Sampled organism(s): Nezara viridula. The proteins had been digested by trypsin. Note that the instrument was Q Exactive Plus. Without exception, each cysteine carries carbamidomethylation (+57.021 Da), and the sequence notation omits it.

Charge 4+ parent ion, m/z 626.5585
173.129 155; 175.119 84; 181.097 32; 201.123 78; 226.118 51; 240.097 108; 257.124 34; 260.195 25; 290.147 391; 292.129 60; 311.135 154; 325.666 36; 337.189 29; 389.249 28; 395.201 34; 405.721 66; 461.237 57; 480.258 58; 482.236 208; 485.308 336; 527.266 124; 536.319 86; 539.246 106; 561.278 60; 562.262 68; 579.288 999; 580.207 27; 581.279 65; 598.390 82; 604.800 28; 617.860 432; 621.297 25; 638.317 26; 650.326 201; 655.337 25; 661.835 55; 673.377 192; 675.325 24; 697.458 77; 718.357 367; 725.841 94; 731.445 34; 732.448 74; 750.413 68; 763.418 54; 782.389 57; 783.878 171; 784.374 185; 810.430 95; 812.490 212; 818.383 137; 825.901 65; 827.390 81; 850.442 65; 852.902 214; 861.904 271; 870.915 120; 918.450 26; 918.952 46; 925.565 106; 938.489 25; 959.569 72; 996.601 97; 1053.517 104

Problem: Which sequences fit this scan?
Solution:
  GLSNHFQISHSLNMSSLAPSGYR: confident

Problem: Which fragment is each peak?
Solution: 173.13 [internal LS-CO], 175.12 [y1], 201.12 [internal LS], 290.15 [y5++], 325.67 [y6++], 395.20 [y3], 482.24 [y4], 561.28 [b10++], 562.26 [y5-NH3], 579.29 [y5], 604.80 [b11++], 650.33 [y6], 718.36 [b13++], 783.88 [b14++], 784.37 [b7], 818.38 [b15-H2O++], 827.39 [b15++], 850.44 [y8], 861.90 [b16-H2O++], 870.92 [b16++], 918.45 [b17-H2O++], 918.95 [b17-H2O++ 13C]

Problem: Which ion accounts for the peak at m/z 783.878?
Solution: The peak at m/z 783.878 belongs to b14++, i.e. the first 14 residues (GLSNHFQISHSLNM), charge 2+.